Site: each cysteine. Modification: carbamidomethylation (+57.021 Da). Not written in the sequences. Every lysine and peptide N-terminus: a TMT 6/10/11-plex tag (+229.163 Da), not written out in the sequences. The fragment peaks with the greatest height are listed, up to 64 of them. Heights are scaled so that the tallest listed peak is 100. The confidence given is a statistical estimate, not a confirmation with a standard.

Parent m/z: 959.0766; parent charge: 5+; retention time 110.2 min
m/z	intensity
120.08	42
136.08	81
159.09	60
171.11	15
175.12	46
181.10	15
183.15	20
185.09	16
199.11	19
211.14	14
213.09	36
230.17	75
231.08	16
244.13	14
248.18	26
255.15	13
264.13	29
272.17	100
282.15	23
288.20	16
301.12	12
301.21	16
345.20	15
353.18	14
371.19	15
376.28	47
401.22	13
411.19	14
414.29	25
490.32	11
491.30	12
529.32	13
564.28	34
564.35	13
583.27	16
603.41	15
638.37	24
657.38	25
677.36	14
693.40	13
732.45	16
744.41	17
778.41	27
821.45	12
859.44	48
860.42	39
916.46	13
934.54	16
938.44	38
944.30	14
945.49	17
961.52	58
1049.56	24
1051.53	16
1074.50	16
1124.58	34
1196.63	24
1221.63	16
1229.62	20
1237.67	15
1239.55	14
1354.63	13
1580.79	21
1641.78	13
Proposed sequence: AINESDMTM(+15.99)VPDPTTAWIDPFM(+15.99)KEPTLSMICTIYEPR (confidence 0.35) or AINESDM(+15.99)TM(+15.99)VPDPTTAWIDPFMKEPTLSMICTIYEPR (confidence 0.25) or AINESDM(+15.99)TMVPDPTTAWIDPFM(+15.99)KEPTLSMICTIYEPR (confidence 0.20) or another sequence or form (confidence 0.20)
Explained peaks (first sequence):
* 175.12 = y1+
* 272.17 = y2+
* 401.22 = y3+
* 564.28 = y4+
* 677.36 = y5+
* 778.41 = y6+
* 938.44 = y7+
* 1051.53 = y8+
* 1580.79 = y13+
* 1229.62 = y18++
* 301.21 = b1+
* 414.29 = b2+
* 657.38 = b4+
* 744.41 = b5+
* 859.44 = b6+
* 255.15 = y2-NH3+
* 583.27 = y9-NH3++
* 1074.50 = b8-NH3+
* 171.11 = int PT-CO
* 181.10 = int PT-H2O
* 185.09 = int PD-CO
* 199.11 = int PT
* 213.09 = int PD
* 371.19 = int PTTA
* 411.19 = int PDPT
* 120.08 = imm. F
* 136.08 = imm. Y
* 159.09 = imm. W
* 230.17 = intact tag

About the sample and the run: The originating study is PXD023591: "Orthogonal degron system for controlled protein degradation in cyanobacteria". Species of origin: Synechococcus elongatus PCC 7942 = FACHB-805. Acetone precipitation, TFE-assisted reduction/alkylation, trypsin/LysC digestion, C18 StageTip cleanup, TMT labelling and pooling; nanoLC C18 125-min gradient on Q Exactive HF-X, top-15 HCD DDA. Conditions of this sample: strain: PCC 7942; method: TMT labelling, nanoLC-MS/MS Q Exactive HF-X, HCD DDA; mixed conditions: uninduced, 2 h induced, 4 h induced degron system (3 replicates each). Digestion: trypsin.